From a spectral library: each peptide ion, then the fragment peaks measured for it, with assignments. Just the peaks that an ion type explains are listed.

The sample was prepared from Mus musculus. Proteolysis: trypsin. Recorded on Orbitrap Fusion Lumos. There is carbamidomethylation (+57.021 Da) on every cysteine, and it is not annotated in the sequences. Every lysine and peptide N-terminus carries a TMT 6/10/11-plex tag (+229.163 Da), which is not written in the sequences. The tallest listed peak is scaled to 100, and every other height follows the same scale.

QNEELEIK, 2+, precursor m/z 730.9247
230.171 <100%> [intact tag]
244.093 <5%> [internal NE]
330.235 <16%> [a1]
358.230 <27%> [b1]
373.136 <7%> [internal NEE]
376.277 <57%> [y1]
472.273 <13%> [b2]
489.361 <25%> [y2]
573.321 <10%> [a3]
601.316 <22%> [b3]
618.403 <14%> [y3]
722.415 <8%> [parent-NH3++]
815.448 <5%> [a5]
843.442 <20%> [b5]
860.530 <7%> [y5]
944.494 <7%> [a6]
972.486 <33%> [b6]
1085.572 <9%> [b7]
1103.614 <7%> [y7]
Est. probability: 99%

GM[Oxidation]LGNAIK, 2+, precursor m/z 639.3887
230.171 <34%> [intact tag]
287.192 <6%> [b1]
370.230 <7%> [b2-CH4SO]
376.277 <24%> [y1]
434.228 <2%> [b2]
483.314 <4%> [b3-CH4SO]
489.361 <8%> [y2]
540.335 <4%> [b4-CH4SO]
560.398 <7%> [y3]
607.388 <100%> [parent-CH4SO++]
654.379 <12%> [b5-CH4SO]
674.441 <5%> [y4]
725.416 <15%> [b6-CH4SO]
731.463 <11%> [y5]
838.500 <8%> [b7-CH4SO]
844.547 <5%> [y6]
927.584 <3%> [y7-CH4SO]
Est. probability: 99%

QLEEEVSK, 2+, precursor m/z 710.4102
230.171 <100%> [intact tag]
330.234 <17%> [a1]
358.229 <37%> [b1]
376.277 <32%> [y1]
443.319 <5%> [a2]
463.308 <22%> [y2]
471.314 <10%> [b2]
562.378 <12%> [y3]
600.356 <15%> [b3]
691.423 <5%> [y4]
729.399 <11%> [b4]
858.440 <23%> [b5]
949.503 <8%> [y6]
957.509 <6%> [b6]
1062.585 <6%> [y7]
Est. probability: 99%